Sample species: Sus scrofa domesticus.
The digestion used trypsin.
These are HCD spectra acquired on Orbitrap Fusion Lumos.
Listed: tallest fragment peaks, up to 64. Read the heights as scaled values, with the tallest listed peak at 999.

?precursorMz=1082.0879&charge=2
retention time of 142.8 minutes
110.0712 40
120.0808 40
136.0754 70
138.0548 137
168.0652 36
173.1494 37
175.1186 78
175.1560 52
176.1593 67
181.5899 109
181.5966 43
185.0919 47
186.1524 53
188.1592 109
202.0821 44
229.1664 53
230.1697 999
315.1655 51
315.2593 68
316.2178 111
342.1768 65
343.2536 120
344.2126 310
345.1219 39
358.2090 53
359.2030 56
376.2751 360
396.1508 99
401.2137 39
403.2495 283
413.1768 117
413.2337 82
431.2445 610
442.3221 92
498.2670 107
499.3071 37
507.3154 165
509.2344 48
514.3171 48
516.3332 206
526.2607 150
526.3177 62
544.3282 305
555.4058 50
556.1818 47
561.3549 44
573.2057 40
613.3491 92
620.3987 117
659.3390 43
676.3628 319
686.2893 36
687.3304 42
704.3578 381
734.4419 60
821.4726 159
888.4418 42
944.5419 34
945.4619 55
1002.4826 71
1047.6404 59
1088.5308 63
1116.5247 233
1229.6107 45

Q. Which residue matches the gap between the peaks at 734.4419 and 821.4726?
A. The spacing of 87.0307 matches serine (S), whose residue mass is 87.0320.

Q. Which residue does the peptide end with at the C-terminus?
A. Residue: lysine (K).

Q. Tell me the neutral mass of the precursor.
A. Evaluating 2 × (m/z − 1.00728) gives 2162.161 Da.

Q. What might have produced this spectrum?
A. (tmt)-NSLC(cam)PSGGNIISNLMK(tmt)
Reliability: 99%

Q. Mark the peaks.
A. cleaved tag at 230.1697 | b2 at 431.2445 | b4 at 704.3578 | y1 at 376.2751 | a4 at 676.3628 | b1 at 344.2126 | b3 at 544.3282 | a2 at 403.2495 | b9 at 1116.5247 | a3 at 516.3332 | y2 at 507.3154 | y5 at 821.4726 | PSGGNI internal at 526.2607 | y3 at 620.3987 | PSGGN internal at 413.1768 | a1 at 316.2178 | b2-H2O at 413.2337 | b8 at 1002.4826 | GGNI internal at 342.1768 | a9 at 1088.5308 | b3-H2O at 526.3177 | y4 at 734.4419 | y7 at 1047.6404 | b7 at 945.4619 | ISN internal at 315.1655 | PS internal at 185.0919 | b10 at 1229.6107 | SN internal at 202.0821 | b4-NH3 at 687.3304 | b6 at 888.4418 | C(cam)PS internal at 345.1219

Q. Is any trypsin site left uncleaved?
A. No, none.

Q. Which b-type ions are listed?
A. b1, b2, b3, b4, b6, b7, b8, b9 and b10.